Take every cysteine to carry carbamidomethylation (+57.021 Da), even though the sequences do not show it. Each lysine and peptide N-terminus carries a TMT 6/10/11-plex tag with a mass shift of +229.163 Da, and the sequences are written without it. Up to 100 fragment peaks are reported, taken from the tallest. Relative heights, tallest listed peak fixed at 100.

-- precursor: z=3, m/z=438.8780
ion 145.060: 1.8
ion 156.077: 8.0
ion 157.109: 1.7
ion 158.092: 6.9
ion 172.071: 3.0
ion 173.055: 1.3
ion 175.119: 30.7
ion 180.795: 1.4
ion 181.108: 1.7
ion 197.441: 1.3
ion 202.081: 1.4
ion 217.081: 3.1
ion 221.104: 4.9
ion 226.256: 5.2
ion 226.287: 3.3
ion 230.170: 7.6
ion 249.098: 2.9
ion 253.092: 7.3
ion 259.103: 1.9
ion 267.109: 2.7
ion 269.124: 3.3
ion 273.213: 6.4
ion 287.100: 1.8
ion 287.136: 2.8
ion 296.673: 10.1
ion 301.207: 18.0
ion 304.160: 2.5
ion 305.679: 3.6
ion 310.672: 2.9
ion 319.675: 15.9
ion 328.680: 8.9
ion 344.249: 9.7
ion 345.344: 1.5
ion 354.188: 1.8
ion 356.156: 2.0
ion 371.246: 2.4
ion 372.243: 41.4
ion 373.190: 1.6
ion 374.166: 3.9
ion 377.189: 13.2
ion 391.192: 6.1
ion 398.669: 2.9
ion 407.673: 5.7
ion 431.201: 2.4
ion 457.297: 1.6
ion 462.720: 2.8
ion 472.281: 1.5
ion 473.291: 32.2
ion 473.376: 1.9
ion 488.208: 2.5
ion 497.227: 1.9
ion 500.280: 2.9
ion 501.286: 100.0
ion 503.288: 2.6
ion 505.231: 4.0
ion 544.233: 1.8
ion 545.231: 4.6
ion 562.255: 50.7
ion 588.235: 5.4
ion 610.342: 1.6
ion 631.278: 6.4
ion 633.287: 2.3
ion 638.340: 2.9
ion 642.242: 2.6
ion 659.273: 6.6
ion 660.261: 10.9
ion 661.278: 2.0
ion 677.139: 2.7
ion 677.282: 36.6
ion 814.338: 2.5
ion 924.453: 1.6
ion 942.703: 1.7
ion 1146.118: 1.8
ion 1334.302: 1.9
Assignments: {"b3": 501.286, "y5": 562.255, "b2": 372.243, "y6": 677.282, "a3": 473.291, "y1": 175.119, "b1": 301.207, "b4++": 319.675, "b5++": 377.189, "y6-NH3": 660.261, "a2": 344.249, "tag ion": 230.170, "internal HN(deam)": 253.092, "y1-NH3": 158.092, "y6-H2O": 659.273, "a1": 273.213, "y3": 391.192, "y7++": 407.673, "y5-NH3": 545.231, "y4": 505.231, "y3-NH3": 374.166, "internal SE": 217.081, "internal GN": 172.071, "internal EH-H2O": 249.098, "b4": 638.340, "y7-H2O++": 398.669, "b4-H2O++": 310.672, "b7++": 462.720, "y2-NH3": 287.136, "internal EH": 267.109, "y7": 814.338, "y4-NH3": 488.208, "y2": 304.160, "internal GNS": 259.103, "b8-H2O++": 497.227, "internal N(deam)G-CO": 145.060, "y1-H2O": 157.109, "internal NS": 202.081, "internal N(deam)G": 173.055}
Leading candidate: AAEHN(deam)GNSER
P(correct): 0.99
Mods: deamidation on N5
Chemical formula: C49[13C]4H84N17[15N]O21
Calculated mass: 1313.6163 Da
Mass error: -3.1 ppm
Share of listed intensity explained: 81%
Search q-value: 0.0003
Protein: F-actin-uncapping protein LRRC16A (CARMIL1, Q5VZK9)
Location: 1113-1122
Protein's organism: Homo sapiens
Measured neutral mass: 1313.612 Da
Order not fixed by the main ion series: none

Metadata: The sample material stems from Homo sapiens. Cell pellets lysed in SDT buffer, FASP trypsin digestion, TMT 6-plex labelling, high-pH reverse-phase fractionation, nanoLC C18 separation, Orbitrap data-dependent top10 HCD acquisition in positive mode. Sample conditions: strain: SaOS-2; material: osteosarcoma cells; tmt mix: MST4 overexpression and empty vector control, three replicates each. The digest was prepared with trypsin. The measurements used Orbitrap Fusion as the mass spectrometer and HCD for fragmentation.